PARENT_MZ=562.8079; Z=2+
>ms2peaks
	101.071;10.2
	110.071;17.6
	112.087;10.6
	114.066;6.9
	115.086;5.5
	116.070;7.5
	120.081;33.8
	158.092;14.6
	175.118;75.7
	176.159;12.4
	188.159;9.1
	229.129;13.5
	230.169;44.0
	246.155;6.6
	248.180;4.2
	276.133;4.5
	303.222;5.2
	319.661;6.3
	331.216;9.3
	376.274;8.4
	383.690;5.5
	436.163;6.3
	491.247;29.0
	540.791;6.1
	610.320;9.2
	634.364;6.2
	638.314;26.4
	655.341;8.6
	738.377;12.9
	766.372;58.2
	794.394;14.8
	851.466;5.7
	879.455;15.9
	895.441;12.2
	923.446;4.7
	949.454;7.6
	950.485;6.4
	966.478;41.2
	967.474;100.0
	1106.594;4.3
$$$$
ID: (+229.16)-TC(+57.02)FQIAR
Match confidence: high, 99%
Molecular formula: C46[13C]4H82N13[15N]O13S
Precursor mass error: +0.1 ppm
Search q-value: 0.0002
Protein: Uncharacterized protein (NEMVEDRAFT_v1g211071, A7SEL3)
Location: 292-298
Species: Nematostella vectensis
Order taken from the database: none
Annotated peaks: imm(Q) (101.071) | imm(R-NH3) (112.087) | imm(F) (120.081) | y1-NH3 (158.092) | y1 (175.118) | y2-NH3 (229.129) | whole tag (230.169) | y2 (246.155) | FQ internal (276.133) | a1 (303.222) | b1 (331.216) | C(+57.02)FQ internal (436.163) | b2 (491.247) | a3 (610.320) | y5 (634.364) | b3 (638.314) | a4 (738.377) | b4 (766.372) | y6 (794.394) | a5 (851.466) | b5 (879.455) | b6 (950.485)

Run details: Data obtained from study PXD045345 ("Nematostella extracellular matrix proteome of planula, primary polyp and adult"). Sampled organism(s): Nematostella vectensis. The peptides come from proteins digested with trypsin. Spectra from Q Exactive.